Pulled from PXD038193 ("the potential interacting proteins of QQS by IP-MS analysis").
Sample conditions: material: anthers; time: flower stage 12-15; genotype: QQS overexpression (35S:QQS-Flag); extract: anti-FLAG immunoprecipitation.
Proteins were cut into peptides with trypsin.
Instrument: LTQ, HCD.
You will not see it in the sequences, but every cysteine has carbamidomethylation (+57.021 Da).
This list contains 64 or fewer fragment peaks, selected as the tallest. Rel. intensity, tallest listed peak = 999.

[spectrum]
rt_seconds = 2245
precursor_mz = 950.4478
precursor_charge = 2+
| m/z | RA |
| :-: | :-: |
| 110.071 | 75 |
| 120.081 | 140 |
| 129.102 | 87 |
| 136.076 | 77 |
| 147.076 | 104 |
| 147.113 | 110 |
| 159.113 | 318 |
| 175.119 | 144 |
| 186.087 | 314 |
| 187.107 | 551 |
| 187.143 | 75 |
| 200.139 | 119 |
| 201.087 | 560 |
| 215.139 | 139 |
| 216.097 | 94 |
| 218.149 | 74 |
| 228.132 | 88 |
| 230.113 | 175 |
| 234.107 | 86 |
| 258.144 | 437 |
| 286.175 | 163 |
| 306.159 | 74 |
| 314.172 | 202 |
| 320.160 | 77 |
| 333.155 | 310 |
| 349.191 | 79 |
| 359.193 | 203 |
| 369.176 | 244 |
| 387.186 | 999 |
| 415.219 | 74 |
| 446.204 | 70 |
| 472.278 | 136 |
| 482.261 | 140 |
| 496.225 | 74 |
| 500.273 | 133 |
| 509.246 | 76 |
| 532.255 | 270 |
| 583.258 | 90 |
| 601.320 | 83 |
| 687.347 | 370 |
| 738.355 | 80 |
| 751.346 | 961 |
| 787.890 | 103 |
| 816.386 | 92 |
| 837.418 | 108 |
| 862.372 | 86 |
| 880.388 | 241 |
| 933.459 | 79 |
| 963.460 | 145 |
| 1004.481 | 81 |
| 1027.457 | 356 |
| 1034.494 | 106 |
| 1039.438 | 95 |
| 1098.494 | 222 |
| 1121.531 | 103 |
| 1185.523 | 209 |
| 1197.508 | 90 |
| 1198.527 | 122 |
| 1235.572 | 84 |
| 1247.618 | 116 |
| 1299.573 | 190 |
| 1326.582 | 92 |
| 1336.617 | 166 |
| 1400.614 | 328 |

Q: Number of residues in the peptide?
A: Residue count: 18.

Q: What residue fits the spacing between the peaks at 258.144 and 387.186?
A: gap=129.042; residue=glutamate (E); residue mass=129.043

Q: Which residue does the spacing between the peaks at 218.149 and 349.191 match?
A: The interval measures 131.042 and matches methionine (M), residue mass 131.040.

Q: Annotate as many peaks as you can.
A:
147.113,y1
218.149,y2
349.191,y3
496.225,y4
583.258,y5
751.346,y7
880.388,y8
1027.457,y9
1098.494,y10
1185.523,y11
1299.573,y12
1400.614,y13
187.107,b2
258.144,b3
387.186,b4
500.273,b5
601.320,b6
129.102,y1-H2O
200.139,y2-H2O
687.347,y7-CH4SO
816.386,y8-CH4SO
862.372,y8-H2O
963.460,y9-CH4SO
1034.494,y10-CH4SO
1121.531,y11-CH4SO
1235.572,y12-CH4SO
1336.617,y13-CH4SO
369.176,b4-H2O
482.261,b5-H2O
159.113,a2
359.193,a4
472.278,a5
187.143,int IT-CO
201.087,int AE
215.139,int IT
216.097,int TN
314.172,int AEI
415.219,int AEIT
120.081,imm F

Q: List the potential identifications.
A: SVAEITNSAFEPASM[Oxidation]MAK
Estimated probability: 90%
Close rivals: SVAEITNSAFEPASMM[Oxidation]AK (prob. 10%)
Positional isomers that this scan does not fully resolve.